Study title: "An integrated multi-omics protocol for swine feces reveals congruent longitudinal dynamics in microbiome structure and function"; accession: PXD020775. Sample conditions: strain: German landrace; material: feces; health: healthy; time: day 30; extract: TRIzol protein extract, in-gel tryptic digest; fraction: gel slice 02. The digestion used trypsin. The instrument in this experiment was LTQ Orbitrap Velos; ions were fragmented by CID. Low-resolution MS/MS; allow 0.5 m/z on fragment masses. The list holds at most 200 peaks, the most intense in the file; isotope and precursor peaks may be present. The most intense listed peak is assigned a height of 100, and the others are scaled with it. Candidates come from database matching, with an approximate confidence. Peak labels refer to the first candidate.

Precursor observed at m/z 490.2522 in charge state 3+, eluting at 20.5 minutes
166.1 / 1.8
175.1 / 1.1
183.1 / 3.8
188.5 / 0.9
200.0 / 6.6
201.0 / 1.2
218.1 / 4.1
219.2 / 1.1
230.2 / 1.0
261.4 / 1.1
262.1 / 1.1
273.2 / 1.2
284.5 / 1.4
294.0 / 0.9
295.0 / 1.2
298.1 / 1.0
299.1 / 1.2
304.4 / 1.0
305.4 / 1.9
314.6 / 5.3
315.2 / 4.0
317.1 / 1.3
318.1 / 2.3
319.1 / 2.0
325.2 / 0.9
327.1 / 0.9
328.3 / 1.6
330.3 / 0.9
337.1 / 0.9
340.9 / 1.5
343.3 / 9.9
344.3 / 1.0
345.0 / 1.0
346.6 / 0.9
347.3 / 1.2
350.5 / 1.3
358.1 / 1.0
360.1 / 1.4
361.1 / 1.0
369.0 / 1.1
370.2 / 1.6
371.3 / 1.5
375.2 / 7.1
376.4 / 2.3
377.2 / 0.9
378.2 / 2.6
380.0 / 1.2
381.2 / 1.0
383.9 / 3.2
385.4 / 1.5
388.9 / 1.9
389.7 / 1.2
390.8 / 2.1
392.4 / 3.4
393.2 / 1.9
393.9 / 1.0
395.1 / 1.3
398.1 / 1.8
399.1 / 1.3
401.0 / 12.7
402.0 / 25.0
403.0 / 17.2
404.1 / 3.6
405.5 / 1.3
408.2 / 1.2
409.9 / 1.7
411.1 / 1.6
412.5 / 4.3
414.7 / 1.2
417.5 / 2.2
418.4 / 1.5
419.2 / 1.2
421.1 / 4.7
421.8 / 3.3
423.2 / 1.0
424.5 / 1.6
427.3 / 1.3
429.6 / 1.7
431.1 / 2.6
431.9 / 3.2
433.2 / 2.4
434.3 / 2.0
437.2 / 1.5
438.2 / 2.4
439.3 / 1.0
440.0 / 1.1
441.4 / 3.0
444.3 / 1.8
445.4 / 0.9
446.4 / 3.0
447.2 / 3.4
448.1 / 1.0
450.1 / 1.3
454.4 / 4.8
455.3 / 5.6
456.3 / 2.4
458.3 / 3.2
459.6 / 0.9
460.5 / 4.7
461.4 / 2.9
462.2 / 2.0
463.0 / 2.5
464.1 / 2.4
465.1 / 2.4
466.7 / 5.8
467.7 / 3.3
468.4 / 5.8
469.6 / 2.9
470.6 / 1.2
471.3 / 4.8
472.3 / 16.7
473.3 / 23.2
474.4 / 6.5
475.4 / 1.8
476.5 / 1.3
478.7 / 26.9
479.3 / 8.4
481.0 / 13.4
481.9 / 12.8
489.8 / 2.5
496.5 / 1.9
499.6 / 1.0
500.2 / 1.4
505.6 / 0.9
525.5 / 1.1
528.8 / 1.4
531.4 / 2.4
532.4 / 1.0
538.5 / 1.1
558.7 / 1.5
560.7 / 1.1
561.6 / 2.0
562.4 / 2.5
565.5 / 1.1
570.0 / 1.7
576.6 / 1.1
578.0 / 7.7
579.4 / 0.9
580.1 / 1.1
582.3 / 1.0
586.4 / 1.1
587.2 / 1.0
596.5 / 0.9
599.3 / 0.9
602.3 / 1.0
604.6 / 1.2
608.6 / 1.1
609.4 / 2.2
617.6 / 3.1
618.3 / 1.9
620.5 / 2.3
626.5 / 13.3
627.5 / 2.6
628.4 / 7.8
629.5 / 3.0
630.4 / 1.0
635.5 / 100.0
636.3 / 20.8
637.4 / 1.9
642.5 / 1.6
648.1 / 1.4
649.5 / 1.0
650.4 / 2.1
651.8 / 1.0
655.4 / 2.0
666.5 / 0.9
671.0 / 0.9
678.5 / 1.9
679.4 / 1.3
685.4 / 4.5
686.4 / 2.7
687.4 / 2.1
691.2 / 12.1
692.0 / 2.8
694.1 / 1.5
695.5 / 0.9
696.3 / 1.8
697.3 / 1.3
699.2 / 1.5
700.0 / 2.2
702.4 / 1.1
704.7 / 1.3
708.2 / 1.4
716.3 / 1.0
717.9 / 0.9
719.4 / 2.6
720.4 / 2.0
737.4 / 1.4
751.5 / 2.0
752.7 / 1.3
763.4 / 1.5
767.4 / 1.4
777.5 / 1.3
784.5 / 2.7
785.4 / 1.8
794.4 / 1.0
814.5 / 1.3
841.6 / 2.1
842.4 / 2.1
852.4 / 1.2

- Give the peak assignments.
  218.1 is y2+, 531.4 is y5+, 628.4 is y6+, 685.4 is y7+, 343.3 is y7++, 635.5 is y12++, 315.2 is b3+, 471.3 is b4+, 655.4 is b6+, 784.5 is b7+, 626.5 is b12++ or y12-H2O++, 532.4 is y5+ 13C, 629.5 is y6+ 13C, 785.4 is b7+ 13C

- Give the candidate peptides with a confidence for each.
  AQDRPSEGPALEAK - very strong

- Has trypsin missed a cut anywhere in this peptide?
  The peptide contains none.

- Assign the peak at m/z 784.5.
  What appears at m/z 784.5 is b7+, namely the first 7 residues (AQDRPSE), charge 1+.

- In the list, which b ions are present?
  b3, b4, b6 and b7.

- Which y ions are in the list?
  y2, y5, y6, y7 and y12.